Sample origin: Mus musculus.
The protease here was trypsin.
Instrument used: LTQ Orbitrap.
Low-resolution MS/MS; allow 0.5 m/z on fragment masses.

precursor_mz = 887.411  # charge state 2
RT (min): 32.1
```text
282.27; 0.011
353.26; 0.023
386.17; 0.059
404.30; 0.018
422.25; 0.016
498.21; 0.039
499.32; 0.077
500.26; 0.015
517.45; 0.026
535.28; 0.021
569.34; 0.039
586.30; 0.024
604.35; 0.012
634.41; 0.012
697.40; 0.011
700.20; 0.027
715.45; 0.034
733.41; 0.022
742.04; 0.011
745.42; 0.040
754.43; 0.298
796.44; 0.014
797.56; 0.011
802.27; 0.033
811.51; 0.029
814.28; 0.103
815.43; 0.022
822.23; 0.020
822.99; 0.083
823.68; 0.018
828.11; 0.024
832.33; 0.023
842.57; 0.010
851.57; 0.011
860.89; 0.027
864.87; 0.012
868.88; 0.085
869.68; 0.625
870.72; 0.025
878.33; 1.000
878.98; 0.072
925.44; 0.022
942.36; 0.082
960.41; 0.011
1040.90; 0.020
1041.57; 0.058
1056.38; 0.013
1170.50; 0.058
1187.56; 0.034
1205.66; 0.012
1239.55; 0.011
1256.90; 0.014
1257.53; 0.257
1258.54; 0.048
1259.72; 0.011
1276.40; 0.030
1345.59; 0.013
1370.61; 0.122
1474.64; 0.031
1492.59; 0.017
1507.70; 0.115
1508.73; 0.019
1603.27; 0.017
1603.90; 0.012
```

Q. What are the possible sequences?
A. EHHLSEVQNMASEEK[+6.0201]
Conf.: confident, 99%
Alternative assignments: n/a

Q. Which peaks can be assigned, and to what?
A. b3-H2O+ 386.17, y4+ 498.21, b4-H2O+ 499.32, b4-H2O+ isotope 500.26, y5+ 569.34, b5-H2O+ 586.30, y6+ 700.20, b6+ 733.41, y13-H2O++ 745.42, y13++ 754.43, y7+ or b7-H2O+ 814.28, y14++ 822.99, b7+ 832.33, precursor-H2O++ 878.33, y8-NH3+ 925.44, y8+ 942.36, b8+ 960.41, y9+ 1041.57, y10+ 1170.50, b10-H2O+ 1187.56, y11-H2O+ 1239.55, y11+ 1257.53, b11+ 1276.40, b12-H2O+ 1345.59, y12+ 1370.61, b13-H2O+ 1474.64, b13+ 1492.59, y13+ 1507.70, y13+ isotope 1508.73

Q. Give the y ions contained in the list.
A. y4, y5, y6, y8, y9, y10, y11, y12, y13 and y14.

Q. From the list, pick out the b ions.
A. b6, b7, b8, b11 and b13.

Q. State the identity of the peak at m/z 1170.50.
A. Peak m/z 1170.50 -> y10+: the last 10 residues (EVQNMASEEK), charge 1+.